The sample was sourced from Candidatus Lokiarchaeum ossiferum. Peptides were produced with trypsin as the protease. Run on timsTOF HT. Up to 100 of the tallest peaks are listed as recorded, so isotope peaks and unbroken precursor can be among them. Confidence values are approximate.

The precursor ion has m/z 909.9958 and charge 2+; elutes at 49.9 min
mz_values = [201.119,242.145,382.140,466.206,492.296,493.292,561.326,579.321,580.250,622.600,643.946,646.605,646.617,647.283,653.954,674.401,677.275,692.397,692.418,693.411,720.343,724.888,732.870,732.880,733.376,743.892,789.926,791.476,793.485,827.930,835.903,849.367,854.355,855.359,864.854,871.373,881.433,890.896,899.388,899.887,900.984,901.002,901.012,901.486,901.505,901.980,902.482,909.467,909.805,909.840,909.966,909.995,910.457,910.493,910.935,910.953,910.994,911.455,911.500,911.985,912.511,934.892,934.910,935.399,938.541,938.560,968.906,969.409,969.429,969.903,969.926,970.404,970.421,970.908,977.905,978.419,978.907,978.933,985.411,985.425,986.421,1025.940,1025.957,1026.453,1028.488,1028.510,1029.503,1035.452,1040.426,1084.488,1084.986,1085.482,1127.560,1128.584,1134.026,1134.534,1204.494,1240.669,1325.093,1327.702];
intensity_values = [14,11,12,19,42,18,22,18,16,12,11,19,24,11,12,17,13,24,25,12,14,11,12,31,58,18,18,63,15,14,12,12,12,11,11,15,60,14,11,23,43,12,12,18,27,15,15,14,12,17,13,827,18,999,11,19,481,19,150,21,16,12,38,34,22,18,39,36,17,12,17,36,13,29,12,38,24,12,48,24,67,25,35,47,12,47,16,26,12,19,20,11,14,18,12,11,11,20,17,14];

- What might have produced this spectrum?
    IGAIHSIVFGGFSAESVK: 0.99

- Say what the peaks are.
  910.49 -> precursor++ isotope, 910.00 -> precursor++, 910.99 -> precursor++ 2nd isotope, 911.50 -> precursor++ 3rd isotope, 791.48 -> b8, 881.43 -> y9, 1028.51 -> y10, 900.98 -> precursor-H2O++, 492.30 -> b5, 732.88 -> y14++, 692.42 -> b7, 938.54 -> b9, 561.33 -> b6-H2O, 1240.67 -> y12, 743.89 -> b15++, 901.49 -> precursor-H2O++ isotope, 579.32 -> b6, 674.40 -> b7-H2O, 901.98 -> precursor-H2O++ 2nd isotope, 902.48 -> precursor-H2O++ 3rd isotope, 827.93 -> b17-H2O++, 1127.56 -> y11, 1327.70 -> y13

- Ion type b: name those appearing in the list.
  b5, b6, b7, b8, b9 and b15.

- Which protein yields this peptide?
  Acetate--CoA ligase (NEF87_005086, A0ABY6HZQ2), residues 160 to 177.

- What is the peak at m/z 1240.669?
  m/z 1240.669, ion y12, the last 12 residues (IVFGGFSAESVK), charge 1+.

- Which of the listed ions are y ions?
  y9, y10, y11, y12, y13 and y14.